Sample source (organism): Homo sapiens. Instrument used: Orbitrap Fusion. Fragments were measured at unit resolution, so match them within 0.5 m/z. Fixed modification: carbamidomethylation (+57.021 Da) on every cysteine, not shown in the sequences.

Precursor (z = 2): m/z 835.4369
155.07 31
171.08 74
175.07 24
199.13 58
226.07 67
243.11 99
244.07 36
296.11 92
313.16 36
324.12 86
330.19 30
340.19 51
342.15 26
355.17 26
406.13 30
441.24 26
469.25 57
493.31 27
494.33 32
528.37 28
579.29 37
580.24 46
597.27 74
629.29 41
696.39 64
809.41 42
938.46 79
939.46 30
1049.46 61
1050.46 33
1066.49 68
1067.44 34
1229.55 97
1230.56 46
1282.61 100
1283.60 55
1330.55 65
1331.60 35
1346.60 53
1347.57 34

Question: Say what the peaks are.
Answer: y1+ (155.07), a2+ (171.08), b2+ (199.13), y2+ (226.07), b3-NH3+ (296.11), b3+ (313.16), y3+ (355.17), b4+ (441.24), y4+ (469.25), y5+ (597.27), y6+ (696.39), y7+ (809.41), y8+ (938.46), y8+ isotope (939.46), y9+ (1066.49), y9+ isotope (1067.44), y10+ (1229.55), y10+ isotope (1230.56)

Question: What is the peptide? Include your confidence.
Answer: VVNQYQELVQNEAK(+8) (firm)